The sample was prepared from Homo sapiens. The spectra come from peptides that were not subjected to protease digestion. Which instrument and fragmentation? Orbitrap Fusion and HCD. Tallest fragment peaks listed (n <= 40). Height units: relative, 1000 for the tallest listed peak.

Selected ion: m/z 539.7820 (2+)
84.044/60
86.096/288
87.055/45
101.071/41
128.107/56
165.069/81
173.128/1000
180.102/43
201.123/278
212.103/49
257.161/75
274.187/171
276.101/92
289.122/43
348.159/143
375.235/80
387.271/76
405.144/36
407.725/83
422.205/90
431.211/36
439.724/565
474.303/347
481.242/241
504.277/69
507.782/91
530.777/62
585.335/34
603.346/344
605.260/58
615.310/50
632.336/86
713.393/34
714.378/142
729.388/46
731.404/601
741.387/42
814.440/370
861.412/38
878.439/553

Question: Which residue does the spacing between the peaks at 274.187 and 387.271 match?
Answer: The separation is 113.084, consistent with leucine or isoleucine (L/I) at residue mass 113.084.

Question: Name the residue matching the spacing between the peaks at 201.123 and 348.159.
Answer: The spacing of 147.036 matches methionine (M) with oxidation, whose residue mass is 147.035.

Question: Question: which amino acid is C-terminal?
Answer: Residue: valine (V).

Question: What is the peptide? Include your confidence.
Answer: SIM[+15.9949]QESIRV (prob. 99%)

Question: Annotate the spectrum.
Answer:
- 84.044: imm. E-H2O
- 86.096: imm. L/I
- 101.071: imm. Q
- 173.128: a2
- 201.123: b2
- 257.161: y2-NH3
- 274.187: y2
- 276.101: internal M[+15.9949]Q
- 348.159: b3
- 387.271: y3
- 405.144: internal M[+15.9949]QE
- 407.725: y7-CH4SO++
- 431.211: y7-NH3++
- 439.724: y7++
- 474.303: y4
- 481.242: b8++
- 507.782: precursor-CH4SO++
- 530.777: precursor-H2O++
- 585.335: y5-H2O
- 603.346: y5
- 605.260: b5
- 713.393: y6-H2O
- 714.378: y6-NH3
- 731.404: y6
- 814.440: y7-CH4SO
- 861.412: y7-NH3
- 878.439: y7

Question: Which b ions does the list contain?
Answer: b2, b3, b5 and b8.